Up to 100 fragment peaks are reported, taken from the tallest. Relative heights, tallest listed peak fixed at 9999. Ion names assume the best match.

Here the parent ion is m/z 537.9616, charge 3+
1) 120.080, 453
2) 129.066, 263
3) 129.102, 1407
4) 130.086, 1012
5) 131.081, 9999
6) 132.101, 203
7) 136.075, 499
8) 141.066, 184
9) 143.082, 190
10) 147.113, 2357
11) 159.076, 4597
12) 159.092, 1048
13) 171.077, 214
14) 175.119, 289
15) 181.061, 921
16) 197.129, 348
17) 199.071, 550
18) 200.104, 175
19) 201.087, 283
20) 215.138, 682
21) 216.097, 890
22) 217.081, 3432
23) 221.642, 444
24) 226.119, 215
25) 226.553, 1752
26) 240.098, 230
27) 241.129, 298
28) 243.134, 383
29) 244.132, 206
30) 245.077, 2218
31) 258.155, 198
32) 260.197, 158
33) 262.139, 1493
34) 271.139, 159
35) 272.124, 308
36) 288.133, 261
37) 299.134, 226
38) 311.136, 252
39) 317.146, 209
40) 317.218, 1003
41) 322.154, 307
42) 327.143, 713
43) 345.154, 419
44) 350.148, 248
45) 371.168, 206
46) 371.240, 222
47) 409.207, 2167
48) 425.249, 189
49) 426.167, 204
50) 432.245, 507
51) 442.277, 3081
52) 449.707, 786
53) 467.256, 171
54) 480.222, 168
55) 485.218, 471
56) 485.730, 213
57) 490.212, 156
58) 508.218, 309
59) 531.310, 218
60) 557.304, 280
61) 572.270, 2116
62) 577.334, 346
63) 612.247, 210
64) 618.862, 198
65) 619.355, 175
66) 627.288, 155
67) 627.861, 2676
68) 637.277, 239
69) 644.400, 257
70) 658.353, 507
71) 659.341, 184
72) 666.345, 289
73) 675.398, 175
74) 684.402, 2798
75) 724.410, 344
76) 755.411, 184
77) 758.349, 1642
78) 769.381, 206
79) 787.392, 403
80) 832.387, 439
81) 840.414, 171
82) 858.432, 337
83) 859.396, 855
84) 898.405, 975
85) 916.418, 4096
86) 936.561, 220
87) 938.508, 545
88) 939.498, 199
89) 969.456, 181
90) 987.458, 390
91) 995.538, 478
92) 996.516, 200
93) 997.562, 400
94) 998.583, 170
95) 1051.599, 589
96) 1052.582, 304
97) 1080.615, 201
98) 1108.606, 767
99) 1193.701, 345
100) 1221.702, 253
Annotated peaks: 217.08 = a2; 684.40 = y12(2+); 627.86 = y11(2+); 147.11 = y1; 245.08 = b2; 129.10 = y1-H2O; 130.09 = y1-NH3; 317.22 = y3; 432.25 = y4; 997.56 = y9; 577.33 = y10(2+); 272.12 = int. VDG; 644.40 = y6; 371.24 = int. ITR; 531.31 = y5; 618.86 = y11-H2O(2+); 619.36 = y11-NH3(2+); 675.40 = y12-H2O(2+); 840.41 = b7; 260.20 = y2
Rank 1: DEITRPQQLVDGIK, probability 0.99
Mods: none
Bonds covered: 11 of 13
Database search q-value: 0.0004
Taxon: Fervidobacterium changbaicum
Neutral mass: 1610.863 Da
Residues whose order the peaks leave open: D1-E2, P6-Q7

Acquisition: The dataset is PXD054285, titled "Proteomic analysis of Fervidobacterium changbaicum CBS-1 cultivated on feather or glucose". The sample material stems from Fervidobacterium changbaicum. Proteins were cut into peptides with trypsin. Spectra were acquired on Orbitrap Exploris 480.